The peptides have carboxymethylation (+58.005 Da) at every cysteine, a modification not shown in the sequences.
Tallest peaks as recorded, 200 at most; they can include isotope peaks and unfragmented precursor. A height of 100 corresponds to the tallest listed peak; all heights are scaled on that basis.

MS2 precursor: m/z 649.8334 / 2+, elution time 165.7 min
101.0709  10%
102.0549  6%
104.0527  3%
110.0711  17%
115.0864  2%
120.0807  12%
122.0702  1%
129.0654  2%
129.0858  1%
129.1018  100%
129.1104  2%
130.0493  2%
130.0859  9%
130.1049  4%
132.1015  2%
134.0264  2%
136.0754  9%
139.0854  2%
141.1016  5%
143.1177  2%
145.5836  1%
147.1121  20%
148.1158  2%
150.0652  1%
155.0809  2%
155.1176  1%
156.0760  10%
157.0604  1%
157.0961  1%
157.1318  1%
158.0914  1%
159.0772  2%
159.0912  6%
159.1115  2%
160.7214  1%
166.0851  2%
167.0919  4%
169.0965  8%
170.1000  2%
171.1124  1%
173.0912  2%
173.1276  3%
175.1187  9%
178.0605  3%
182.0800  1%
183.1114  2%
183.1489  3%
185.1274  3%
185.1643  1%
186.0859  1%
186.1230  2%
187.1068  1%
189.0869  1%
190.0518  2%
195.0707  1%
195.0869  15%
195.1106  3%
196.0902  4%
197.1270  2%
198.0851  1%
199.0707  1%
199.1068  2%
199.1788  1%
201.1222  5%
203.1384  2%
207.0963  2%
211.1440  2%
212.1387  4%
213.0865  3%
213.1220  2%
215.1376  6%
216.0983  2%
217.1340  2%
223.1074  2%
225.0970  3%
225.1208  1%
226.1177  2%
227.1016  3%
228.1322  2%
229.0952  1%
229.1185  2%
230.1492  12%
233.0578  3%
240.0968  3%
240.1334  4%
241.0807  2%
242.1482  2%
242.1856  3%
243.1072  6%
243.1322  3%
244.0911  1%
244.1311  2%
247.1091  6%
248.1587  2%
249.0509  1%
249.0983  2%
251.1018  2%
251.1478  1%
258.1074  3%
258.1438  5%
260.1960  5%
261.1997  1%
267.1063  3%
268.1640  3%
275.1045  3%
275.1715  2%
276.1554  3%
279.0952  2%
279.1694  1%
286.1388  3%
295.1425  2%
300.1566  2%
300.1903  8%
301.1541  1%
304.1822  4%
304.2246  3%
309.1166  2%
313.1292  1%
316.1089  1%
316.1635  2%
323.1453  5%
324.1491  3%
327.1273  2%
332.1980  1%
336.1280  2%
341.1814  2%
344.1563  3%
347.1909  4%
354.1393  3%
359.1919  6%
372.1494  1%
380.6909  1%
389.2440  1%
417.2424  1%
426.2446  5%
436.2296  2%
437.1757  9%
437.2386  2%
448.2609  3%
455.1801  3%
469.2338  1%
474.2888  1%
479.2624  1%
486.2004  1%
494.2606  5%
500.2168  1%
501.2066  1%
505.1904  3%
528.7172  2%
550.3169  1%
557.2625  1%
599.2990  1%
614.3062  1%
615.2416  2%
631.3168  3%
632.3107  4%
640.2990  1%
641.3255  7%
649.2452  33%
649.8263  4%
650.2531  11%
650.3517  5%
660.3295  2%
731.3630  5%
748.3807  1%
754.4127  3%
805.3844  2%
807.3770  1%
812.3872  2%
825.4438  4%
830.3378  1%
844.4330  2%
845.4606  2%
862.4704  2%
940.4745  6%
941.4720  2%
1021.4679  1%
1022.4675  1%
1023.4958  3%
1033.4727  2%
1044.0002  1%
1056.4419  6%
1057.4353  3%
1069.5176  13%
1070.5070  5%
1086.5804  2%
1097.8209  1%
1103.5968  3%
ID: TKEDAIFFAEK
Est. probability: 0.99
Alternatives: nothing close
Mods: none
Elemental formula: C60H91N13O19
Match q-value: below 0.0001
Protein: NADH dehydrogenase [ubiquinone] iron-sulfur protein 4, mitochondrial (NDUFS4, U3CCC1)
Location: 130-140
Taxon: Callithrix jacchus
Order taken from the database: T1-K2
Ion assignments: y1-H2O = 129.1018, y1 = 147.1121, y9 = 1069.5176, immonium F = 120.0807, b2 = 230.1492, y1-NH3 = 130.0859, y5 = 641.3255, b3 = 359.1919, y8 = 940.4745, immonium E = 102.0549, y4 = 494.2606, y2-H2O = 258.1438, y3 = 347.1909, b2-H2O = 212.1387, y7 = 825.4438, y2 = 276.1554, y6 = 754.4127, y1 iso1 = 148.1158, y8 iso1 = 941.4720, b2-NH3 = 213.1220, internal DAI = 300.1566, b3-H2O = 341.1814, internal AIFF = 479.2624, internal AIF = 332.1980

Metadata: The study covers Callithrix jacchus and Mus musculus. The sample: health: normal; time: adult; extract: postsynaptic density fraction. Enzyme used for proteolysis: trypsin. MS instrument: Q Exactive HF-X | fragmentation: HCD.